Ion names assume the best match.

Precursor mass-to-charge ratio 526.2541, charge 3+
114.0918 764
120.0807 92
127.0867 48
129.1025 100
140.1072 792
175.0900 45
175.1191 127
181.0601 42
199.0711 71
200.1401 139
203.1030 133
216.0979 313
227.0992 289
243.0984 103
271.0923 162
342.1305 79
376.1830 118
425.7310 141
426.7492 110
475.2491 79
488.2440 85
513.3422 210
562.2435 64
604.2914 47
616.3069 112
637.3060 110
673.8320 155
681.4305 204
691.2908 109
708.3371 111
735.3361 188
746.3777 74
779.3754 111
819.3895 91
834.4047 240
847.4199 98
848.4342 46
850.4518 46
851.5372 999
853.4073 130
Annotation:
- 175.1191: y1 +R
- 562.2435: y4 +EEE
- 691.2908: y5 +E
- 819.3895: y6 +K
- 673.8320: y11²⁺
- 637.3060: b11²⁺
- 203.1030: a2
Potential peptides:
1. TETQNALKEEEER, 0.90
Modifications: none
Elemental formula: C63H105N19O28
Bonds covered: 6 of 12
Measured neutral mass: 1575.740 Da

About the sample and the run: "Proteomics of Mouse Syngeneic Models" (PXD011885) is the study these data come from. The sample material stems from Mus musculus. Sample details: strain: EMT6; tumor type: breast cancer; extract: membrane-enriched fraction. The proteins underwent trypsin digestion. Note that the data were acquired on Q Exactive with HCD fragmentation.